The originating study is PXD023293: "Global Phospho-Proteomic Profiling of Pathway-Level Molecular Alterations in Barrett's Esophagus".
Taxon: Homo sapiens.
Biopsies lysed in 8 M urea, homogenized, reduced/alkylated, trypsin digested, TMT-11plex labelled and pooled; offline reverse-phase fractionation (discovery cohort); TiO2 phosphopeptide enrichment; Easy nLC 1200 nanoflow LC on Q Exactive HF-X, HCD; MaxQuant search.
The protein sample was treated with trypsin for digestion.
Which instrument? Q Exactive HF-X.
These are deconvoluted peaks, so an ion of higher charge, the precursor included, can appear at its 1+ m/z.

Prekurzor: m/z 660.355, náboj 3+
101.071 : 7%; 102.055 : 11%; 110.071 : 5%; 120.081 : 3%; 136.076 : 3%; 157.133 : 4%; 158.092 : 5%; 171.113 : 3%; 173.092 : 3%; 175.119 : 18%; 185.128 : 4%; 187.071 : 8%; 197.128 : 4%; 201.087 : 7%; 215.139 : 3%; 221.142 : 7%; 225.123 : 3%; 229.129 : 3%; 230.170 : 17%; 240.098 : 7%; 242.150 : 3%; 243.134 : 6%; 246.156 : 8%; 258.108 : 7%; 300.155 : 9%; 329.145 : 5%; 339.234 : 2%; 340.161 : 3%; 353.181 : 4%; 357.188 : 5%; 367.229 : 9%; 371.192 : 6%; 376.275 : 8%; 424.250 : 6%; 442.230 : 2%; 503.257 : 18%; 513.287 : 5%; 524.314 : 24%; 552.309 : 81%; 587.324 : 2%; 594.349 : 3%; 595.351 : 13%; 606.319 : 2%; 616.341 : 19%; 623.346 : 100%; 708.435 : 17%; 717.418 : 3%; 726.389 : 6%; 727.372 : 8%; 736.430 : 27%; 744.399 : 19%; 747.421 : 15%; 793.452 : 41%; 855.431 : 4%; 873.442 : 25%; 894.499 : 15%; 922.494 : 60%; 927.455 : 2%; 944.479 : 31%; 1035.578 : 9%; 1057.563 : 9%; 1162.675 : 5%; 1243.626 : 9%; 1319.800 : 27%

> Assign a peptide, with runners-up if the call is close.
[TMT6plex]-HGQALGELAEQLEQAR
Reliability: 0.99

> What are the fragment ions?
175.119 y1 | 246.156 y2 | 503.257 y4 | 616.341 y5 | 744.399 y6 | 873.442 y7 | 944.479 y8 | 1057.563 y9 | 1243.626 y11 | 367.229 b1 | 424.250 b2 | 552.309 b3 | 623.346 b4 | 736.430 b5 | 793.452 b6 | 922.494 b7 | 1035.578 b8 | 158.092 y1-NH3 | 229.129 y2-NH3 | 357.188 y3-NH3 | 726.389 y6-H2O | 727.372 y6-NH3 | 855.431 y7-H2O | 927.455 y8-NH3 | 606.319 b4-NH3 | 339.234 a1 | 524.314 a3 | 595.351 a4 | 708.435 a5 | 894.499 a7 | 157.133 int(AL-CO) | 171.113 int(LG) | 173.092 int(AE-CO) | 185.128 int(AL) | 187.071 int(GE) | 201.087 int(AE) | 215.139 int(EL-CO) | 225.123 int(EL-H2O) | 240.098 int(EQ-H2O) | 242.150 int(QL) | 243.134 int(EL) | 258.108 int(EQ) | 300.155 int(LGE) | 329.145 int(AEQ) | 353.181 int(EQL-H2O) | 371.192 int(EQL) | 442.230 int(LAEQ) | 101.071 imm(Q) | 102.055 imm(E) | 110.071 imm(H) | 230.170 intact tag

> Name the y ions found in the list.
y1, y2, y4, y5, y6, y7, y8, y9 and y11.

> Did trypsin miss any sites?
Zero missed sites.